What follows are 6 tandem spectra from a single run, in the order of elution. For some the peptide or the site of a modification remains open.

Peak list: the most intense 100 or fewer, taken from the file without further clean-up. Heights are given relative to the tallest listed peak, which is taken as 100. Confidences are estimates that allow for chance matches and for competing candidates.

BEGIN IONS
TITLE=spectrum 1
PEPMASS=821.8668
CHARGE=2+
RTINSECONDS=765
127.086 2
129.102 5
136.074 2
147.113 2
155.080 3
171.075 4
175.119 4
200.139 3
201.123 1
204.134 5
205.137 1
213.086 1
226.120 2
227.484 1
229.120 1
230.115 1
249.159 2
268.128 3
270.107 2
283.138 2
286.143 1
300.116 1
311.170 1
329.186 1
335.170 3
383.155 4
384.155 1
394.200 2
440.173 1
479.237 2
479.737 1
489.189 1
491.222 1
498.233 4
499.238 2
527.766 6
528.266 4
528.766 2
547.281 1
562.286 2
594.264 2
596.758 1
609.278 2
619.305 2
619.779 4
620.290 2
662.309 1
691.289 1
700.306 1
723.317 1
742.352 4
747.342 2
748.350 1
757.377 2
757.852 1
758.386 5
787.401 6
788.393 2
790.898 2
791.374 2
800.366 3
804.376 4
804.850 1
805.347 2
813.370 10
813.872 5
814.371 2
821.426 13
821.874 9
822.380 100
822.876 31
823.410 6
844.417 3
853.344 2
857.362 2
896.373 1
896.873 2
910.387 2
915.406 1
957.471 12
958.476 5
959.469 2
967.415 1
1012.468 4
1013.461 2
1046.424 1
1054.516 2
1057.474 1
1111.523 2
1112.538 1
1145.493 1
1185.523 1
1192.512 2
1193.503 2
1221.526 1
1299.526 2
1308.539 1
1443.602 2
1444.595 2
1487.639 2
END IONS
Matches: {"AKEEQQ[+0.9840]DDTVYMGK": "toss-up", "AKEEQ[+0.9840]QDDTVYMGK": "toss-up"}
Precursor neutral mass: 1641.719 Da
Fragment assignments under the best match: y(1)-H2O (129.102), immonium Y (136.074), y(1) (147.113), b(2) (200.139), y(2) (204.134), y(2) isotope (205.137), b(3)-H2O (311.170), b(3) (329.186), y(3) (335.170), y(4) (498.233), y(4) isotope (499.238), y(7) (813.370), y(7) isotope (814.371), y(8)-H2O (910.387), b(9) (1046.424), b(10) (1145.493), y(10) (1185.523), b(11) (1308.539), y(12) (1443.602), y(12) isotope (1444.595)

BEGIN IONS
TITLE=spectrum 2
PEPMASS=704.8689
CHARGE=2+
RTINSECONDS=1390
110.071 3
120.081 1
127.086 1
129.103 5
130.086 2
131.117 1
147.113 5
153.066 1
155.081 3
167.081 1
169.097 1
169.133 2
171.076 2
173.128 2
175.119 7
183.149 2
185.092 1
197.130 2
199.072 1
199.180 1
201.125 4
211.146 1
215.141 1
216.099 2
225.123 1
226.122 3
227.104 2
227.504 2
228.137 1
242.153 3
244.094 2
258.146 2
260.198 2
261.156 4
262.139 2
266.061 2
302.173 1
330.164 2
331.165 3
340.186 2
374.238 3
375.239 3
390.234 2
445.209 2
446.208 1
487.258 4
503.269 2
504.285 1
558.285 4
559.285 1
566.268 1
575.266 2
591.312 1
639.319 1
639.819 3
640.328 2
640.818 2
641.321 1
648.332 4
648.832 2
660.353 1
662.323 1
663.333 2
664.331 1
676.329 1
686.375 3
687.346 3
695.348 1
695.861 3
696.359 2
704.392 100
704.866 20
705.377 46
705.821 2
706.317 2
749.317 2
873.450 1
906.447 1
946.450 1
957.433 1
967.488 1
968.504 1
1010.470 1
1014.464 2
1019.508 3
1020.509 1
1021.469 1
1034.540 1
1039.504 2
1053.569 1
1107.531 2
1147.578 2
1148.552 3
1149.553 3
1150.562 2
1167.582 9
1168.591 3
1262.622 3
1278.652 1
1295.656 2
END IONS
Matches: {"IQDAEIVLDKDK with a sodium ion in place of a proton (+21.982 Da); the site is not settled": "very likely"}
Precursor neutral mass: 1407.723 Da
Fragment assignments: y(1)-H2O (129.103), y(1)-NH3 (130.086), y(1) (147.113), b(2)-NH3 (225.123), b(2) (242.153), y(2) (262.139), y(3) (390.234), y(4)-H2O (487.258), y(11)-H2O²⁺ (639.319), y(11)-NH3²⁺ (639.819), y(11)²⁺ (648.332), y(11)²⁺ isotope (648.832), prec-H2O²⁺ (695.861), prec-H2O²⁺ isotope (696.359), prec²⁺ (704.866), b(9) (1019.508), b(9) isotope (1020.509), b(10) (1147.578), y(10) (1167.582), y(10) isotope (1168.591), b(11) (1262.622), y(11) (1295.656)

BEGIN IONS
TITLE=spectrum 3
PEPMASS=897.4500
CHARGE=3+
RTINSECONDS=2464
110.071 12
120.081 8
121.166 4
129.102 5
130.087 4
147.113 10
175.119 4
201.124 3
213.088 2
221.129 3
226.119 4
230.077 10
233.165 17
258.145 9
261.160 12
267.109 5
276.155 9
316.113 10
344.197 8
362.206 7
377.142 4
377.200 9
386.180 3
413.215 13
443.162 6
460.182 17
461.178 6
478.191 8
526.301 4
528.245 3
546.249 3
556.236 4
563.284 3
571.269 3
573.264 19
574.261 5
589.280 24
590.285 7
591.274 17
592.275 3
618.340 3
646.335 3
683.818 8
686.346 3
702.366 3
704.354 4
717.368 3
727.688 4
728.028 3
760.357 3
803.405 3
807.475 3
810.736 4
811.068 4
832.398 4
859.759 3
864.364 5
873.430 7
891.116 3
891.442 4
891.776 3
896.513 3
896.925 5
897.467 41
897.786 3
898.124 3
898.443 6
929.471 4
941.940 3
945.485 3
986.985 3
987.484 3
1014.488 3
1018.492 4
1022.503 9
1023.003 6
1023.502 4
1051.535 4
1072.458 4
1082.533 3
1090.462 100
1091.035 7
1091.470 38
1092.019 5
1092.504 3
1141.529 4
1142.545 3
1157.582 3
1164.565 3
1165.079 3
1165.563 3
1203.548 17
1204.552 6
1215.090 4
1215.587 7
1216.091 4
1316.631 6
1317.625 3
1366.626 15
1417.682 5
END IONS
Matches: no peptide assigned
Precursor neutral mass: 2689.328 Da

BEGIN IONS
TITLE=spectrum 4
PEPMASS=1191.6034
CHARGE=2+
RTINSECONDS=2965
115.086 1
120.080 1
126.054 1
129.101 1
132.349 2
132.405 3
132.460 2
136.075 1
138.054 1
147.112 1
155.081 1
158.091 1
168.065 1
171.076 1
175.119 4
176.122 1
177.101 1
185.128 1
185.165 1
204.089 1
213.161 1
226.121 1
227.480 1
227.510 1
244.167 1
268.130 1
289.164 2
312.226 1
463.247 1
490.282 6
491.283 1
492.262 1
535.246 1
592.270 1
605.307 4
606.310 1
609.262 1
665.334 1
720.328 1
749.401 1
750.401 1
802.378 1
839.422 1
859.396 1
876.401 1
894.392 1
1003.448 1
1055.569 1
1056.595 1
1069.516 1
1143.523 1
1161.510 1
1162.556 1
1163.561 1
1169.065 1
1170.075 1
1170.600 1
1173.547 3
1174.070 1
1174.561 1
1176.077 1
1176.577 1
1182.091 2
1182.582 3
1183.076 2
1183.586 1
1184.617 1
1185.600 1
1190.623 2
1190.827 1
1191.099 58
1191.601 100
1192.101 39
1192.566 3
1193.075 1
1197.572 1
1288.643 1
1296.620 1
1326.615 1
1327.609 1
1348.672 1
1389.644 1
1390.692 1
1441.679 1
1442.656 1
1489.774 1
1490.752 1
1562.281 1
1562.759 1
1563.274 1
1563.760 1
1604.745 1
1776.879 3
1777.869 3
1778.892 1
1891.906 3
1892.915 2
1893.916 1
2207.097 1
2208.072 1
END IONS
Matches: {"VLVSLSAGGRDESNYLDDALMR isolated at M+1": "very likely"}
Backbone bonds with an ion: 8 of 21 | Precursor neutral mass: 2381.192 Da (M+1 peak)
Fragment assignments: immonium Y (136.075), y(1)-NH3 (158.091), y(1) (175.119), y(1) isotope (176.122), a(2) (185.165), b(2) (213.161), b(3) (312.226), y(4) (490.282), y(4) isotope (491.283), y(5) (605.307), y(5) isotope (606.310), y(6) (720.328), b(11) (1055.569), prec-H2O²⁺ (1182.091), b(12) (1184.617), prec²⁺ (1191.099), prec²⁺ isotope (1191.601), prec²⁺ 2nd isotope (1192.101), y(10) (1197.572), y(11) (1326.615), y(11) isotope (1327.609), b(17) (1776.879), b(17) isotope (1777.869), b(18) (1891.906), b(18) isotope (1892.915), b(18) 2nd isotope (1893.916), b(21) (2207.097)

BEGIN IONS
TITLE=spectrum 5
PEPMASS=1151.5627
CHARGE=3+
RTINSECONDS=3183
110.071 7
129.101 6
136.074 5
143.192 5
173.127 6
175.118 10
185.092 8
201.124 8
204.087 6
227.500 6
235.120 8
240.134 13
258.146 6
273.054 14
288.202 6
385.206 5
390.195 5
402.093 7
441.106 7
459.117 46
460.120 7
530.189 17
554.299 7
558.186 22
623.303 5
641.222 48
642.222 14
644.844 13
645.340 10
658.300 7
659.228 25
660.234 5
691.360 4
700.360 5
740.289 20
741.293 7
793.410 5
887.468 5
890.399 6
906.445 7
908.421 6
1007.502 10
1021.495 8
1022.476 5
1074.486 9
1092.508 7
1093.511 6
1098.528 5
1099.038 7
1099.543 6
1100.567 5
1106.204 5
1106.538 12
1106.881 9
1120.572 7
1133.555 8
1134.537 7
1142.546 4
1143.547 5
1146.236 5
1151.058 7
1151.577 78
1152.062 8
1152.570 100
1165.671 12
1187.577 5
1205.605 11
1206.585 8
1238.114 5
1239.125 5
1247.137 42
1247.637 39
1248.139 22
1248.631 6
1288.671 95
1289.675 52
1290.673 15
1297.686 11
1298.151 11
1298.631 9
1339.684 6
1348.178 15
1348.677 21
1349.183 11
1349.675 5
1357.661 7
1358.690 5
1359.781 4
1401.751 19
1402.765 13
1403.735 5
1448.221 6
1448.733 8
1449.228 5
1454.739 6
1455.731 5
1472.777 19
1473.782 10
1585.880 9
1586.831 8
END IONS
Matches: {"C[+39.9949]EEGVTVTTPSLSGTDSYLALPALTNTHHELR": "likely"}
Precursor neutral mass: 3451.666 Da
Fragment assignments: immonium H (110.071), immonium Y (136.074), int(VT-CO) (173.127), y(1) (175.118), int(PS) (185.092), int(VT) (201.124), int(GVT-H2O) (240.134), int(GVT) (258.146), b(2) (273.054), y(2) (288.202), int(PSLS) (385.206), b(3) (402.093), b(4)-H2O (441.106), b(4) (459.117), b(4) isotope (460.120), a(5) (530.189), y(4) (554.299), b(5) (558.186), b(6)-H2O (641.222), b(6)-H2O isotope (642.222), y(11)²⁺ (644.844), b(6) (659.228), b(6) isotope (660.234), y(5) (691.360), b(7)-H2O (740.289), b(7)-H2O isotope (741.293), y(7) (906.445), y(8) (1007.502), y(9) (1120.572), y(23)-H2O²⁺ (1238.114), y(23)²⁺ (1247.137), y(23)²⁺ isotope (1247.637), y(23)²⁺ 2nd isotope (1248.139), y(23)²⁺ 3rd isotope (1248.631), y(11) (1288.671), y(11) isotope (1289.675), y(11) 2nd isotope (1290.673), y(24)²⁺ (1297.686), y(25)-NH3²⁺ (1339.684), y(25)²⁺ (1348.178), y(25)²⁺ isotope (1348.677), y(25)²⁺ 2nd isotope (1349.183), y(25)²⁺ 3rd isotope (1349.675), y(12) (1401.751), y(12) isotope (1402.765), y(27)²⁺ (1448.221), y(27)²⁺ isotope (1448.733), y(27)²⁺ 2nd isotope (1449.228), y(13) (1472.777), y(13) isotope (1473.782), y(14) (1585.880)

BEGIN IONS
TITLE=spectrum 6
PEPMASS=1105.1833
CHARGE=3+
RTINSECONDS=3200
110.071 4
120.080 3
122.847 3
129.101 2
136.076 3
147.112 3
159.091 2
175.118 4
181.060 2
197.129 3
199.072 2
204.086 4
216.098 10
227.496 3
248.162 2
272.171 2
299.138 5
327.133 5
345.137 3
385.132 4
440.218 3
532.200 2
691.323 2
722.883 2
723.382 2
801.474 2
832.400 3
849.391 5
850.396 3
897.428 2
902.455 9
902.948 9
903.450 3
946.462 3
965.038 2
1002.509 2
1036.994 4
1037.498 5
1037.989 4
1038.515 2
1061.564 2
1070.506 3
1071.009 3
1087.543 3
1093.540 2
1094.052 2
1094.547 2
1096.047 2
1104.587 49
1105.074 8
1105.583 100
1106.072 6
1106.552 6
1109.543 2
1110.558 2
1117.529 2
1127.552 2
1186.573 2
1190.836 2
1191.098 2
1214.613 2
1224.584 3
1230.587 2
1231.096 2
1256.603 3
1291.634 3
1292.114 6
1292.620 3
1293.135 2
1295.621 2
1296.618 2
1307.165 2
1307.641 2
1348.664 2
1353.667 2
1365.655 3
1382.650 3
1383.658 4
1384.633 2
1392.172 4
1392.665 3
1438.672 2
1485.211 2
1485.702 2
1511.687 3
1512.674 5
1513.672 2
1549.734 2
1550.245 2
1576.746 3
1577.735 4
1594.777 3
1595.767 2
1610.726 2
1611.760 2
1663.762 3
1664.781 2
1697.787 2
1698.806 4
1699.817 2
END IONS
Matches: {"SQEGESIAEEISFLESPN[+0.9840]PENKDYEELTK": "toss-up", "SQEGESIAEEISFLESPNPENKDYEELTK isolated at M+1": "long shot"}
Precursor neutral mass: 3312.528 Da
Fragment assignments under the best match: immonium F (120.080), immonium Y (136.076), y(1) (147.112), b(2)-NH3 (199.072), b(2) (216.098), y(2) (248.162), b(3)-H2O (327.133), b(3) (345.137), b(4)-NH3 (385.132), y(7)-H2O²⁺ (440.218), y(7) (897.428), y(19)²⁺ (1127.552), y(21)²⁺ (1256.603), y(22)²⁺ (1292.114), y(22)²⁺ isotope (1292.620), y(23)²⁺ (1348.664), y(11) (1365.655), y(24)-NH3²⁺ (1383.658), y(24)²⁺ (1392.172), y(24)²⁺ isotope (1392.665), y(27)²⁺ (1549.734), y(27)²⁺ isotope (1550.245), y(13) (1577.735)

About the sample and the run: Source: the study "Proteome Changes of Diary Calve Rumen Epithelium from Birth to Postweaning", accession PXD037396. The biological source of the sample is Bos taurus. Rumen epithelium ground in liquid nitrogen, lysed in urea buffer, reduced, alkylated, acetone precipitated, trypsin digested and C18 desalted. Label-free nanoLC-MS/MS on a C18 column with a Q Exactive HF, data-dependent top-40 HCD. Conditions of this sample: strain: Holstein; material: rumen epithelium. Proteins were cut into peptides with trypsin. MS instrument: Q Exactive HF | fragmentation: HCD.